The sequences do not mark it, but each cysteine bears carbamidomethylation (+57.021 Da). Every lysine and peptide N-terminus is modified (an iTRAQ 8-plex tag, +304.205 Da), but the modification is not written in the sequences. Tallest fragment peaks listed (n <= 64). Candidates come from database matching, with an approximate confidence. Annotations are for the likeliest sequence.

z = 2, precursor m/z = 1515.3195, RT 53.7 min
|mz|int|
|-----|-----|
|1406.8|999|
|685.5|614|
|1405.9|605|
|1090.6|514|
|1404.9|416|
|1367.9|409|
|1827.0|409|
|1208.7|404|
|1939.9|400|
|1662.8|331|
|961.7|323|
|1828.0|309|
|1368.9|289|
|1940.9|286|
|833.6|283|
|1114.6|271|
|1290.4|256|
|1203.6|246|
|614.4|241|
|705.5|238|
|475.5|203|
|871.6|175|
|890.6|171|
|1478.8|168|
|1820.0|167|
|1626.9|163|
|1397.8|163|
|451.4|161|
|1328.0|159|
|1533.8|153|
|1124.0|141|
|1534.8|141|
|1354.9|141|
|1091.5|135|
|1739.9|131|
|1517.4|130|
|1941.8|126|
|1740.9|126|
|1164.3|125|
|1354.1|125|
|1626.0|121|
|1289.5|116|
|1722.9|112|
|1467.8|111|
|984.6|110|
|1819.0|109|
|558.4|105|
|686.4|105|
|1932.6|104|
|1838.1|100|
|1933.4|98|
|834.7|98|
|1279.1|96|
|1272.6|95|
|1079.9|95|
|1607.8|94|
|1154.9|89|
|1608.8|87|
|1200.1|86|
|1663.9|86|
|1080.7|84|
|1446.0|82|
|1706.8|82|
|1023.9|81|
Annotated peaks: y1 +K = 451.4; y2 +Y = 614.4; y3 +A = 685.5; y5 +SV = 871.6; y6 +L = 984.6; y9 +RNL = 1367.9; y11 +EE = 1626.0; y12 +N = 1739.9; y13 +S = 1827.0; y14 +L = 1939.9; y21^2 = 1328.0; b2 +AV = 475.5; b4 +TE = 705.5; b5 +Q = 833.6; b6 +G = 890.6; b7 +A = 961.7; b8 +E = 1090.6; b9 +L = 1203.6; b11 +SN = 1404.9; b12 +E = 1533.8; b13 +E = 1662.8; b14 +R = 1819.0; b20^2 = 1208.7; y7-NH3 = 1080.7; y12-NH3 = 1722.9; b3-H2O = 558.4; b10-H2O = 1272.6; b21^2 or b10 = 1290.4; y3 isotope = 686.4; b5 isotope = 834.7; b8 isotope = 1091.5; y9 isotope = 1368.9; b12 isotope = 1534.8; b13 isotope = 1663.9; y12 isotope = 1740.9; y13 isotope = 1828.0; y14 isotope = 1940.9
Likeliest peptide: AVTEQGAELSNEERNLLSVAYK (firm)
PTMs: only the fixed ones; Chemical formula: C117[13C]14H217N35[15N]2O44; Monoisotopic mass: 3028.6291 Da; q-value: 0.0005; Protein match: 14-3-3 protein theta (Ywhaq, P68255); Residues: 28-49; Precursor neutral mass: 3028.624 Da

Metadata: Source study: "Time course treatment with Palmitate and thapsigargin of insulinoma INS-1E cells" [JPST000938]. Sample origin: Rattus rattus. Recorded for this sample: material: INS-1E insulinoma cells; strain: INS-1E. The proteins had been digested by trypsin. Setup: LTQ Orbitrap Velos, CID. Fragment tolerance: 0.5 m/z.